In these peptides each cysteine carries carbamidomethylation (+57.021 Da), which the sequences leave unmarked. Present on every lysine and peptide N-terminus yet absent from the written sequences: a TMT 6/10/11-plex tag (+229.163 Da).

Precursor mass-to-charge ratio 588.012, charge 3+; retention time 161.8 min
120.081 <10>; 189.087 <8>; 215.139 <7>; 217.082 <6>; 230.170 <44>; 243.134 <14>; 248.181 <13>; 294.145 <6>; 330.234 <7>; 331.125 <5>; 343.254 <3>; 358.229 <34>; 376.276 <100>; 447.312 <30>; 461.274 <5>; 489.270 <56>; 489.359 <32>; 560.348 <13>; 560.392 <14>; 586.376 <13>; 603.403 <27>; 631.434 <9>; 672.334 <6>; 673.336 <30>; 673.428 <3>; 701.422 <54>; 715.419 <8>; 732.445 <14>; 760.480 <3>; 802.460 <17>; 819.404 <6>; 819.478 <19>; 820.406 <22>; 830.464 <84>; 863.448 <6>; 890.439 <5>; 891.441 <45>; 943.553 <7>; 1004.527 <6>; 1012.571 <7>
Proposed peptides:
1. QMVLELSENLK: secure
Modifications: only the fixed ones | Chemical formula: C72[13C]8H138N16[15N]2O23S | Explained intensity: 71% | Species: Homo sapiens | Neutral mass: 1761.014 Da
Assignments:
120.081 <10> (none); 189.087 <8> (internal SE-CO); 215.139 <7> (internal LE-CO); 217.082 <6> (internal SE); 230.170 <44> (cleaved tag); 243.134 <14> (internal LE); 248.181 <13> (none); 294.145 <6> (none); 330.234 <7> (a1+); 331.125 <5> (internal SEN); 343.254 <3> (none); 358.229 <34> (b1+); 376.276 <100> (y1+); 447.312 <30> (none); 461.274 <5> (a2+); 489.270 <56> (b2+); 489.359 <32> (y2+); 560.348 <13> (a3+); 560.392 <14> (none); 586.376 <13> (y3-NH3+); 603.403 <27> (y3+); 631.434 <9> (none); 672.334 <6> (none); 673.336 <30> (none); 673.428 <3> (a4+); 701.422 <54> (b4+); 715.419 <8> (y4-NH3+); 732.445 <14> (y4+); 760.480 <3> (none); 802.460 <17> (none); 819.404 <6> (none); 819.478 <19> (y5+); 820.406 <22> (none); 830.464 <84> (b5+); 863.448 <6> (none); 890.439 <5> (none); 891.441 <45> (none); 943.553 <7> (b6+); 1004.527 <6> (none); 1012.571 <7> (b7-H2O+)

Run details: The sample was taken from Homo sapiens. Conditions of this sample: material: lung tissue; clinical group: never-smoker lung adenocarcinoma without EGFR or ALK alteration; extract: tryptic peptides, high-pH reversed-phase fraction, global proteome; fraction: 8. The peptides come from proteins digested with trypsin. Spectra were recorded on Q Exactive using HCD fragmentation.